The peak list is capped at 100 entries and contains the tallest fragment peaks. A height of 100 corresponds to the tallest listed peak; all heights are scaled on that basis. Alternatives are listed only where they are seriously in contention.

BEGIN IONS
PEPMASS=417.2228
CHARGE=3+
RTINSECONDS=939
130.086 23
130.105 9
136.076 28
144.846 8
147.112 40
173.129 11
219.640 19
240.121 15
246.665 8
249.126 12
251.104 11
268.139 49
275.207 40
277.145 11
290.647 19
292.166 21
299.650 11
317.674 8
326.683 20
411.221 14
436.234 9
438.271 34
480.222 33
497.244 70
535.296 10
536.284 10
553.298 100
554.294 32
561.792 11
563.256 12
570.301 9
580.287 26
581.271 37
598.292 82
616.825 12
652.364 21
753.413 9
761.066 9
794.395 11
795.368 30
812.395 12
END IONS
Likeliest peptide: QRPDTVDYKK
Chance of being right: 0.99
Mass error: +0.3 ppm
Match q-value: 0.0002
Protein: Reelin domain-containing protein (RvY_09979, A0A1D1VB89)
Order not shown by the fragments: Q1-D4
Peak annotations: 553.30 -> y4, 598.29 -> b5, 497.24 -> b4, 268.14 -> b2-NH3, 275.21 -> y2, 147.11 -> y1, 581.27 -> b5-NH3, 438.27 -> y3, 480.22 -> b4-NH3, 795.37 -> b7-NH3, 136.08 -> Imm-Y, 580.29 -> b5-H2O, 130.09 -> y1-NH3, 292.17 -> internal-YK, 652.36 -> y5, 326.68 -> y5^2, 219.64 -> y3^2, 290.65 -> b5-H2O^2, 240.12 -> b4-H2O^2, 411.22 -> parent-H2O^3, 812.40 -> b7, 249.13 -> b4^2, 299.65 -> b5^2, 570.30 -> a5, 753.41 -> y6

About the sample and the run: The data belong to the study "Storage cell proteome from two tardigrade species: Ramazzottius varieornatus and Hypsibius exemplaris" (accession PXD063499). The study covers Ramazzottius varieornatus and Hypsibius exemplaris. Experimental condition: material: storage cells; treatment: starved 48 h. Proteolysis: trypsin. Instrument: Orbitrap Exploris 480, HCD.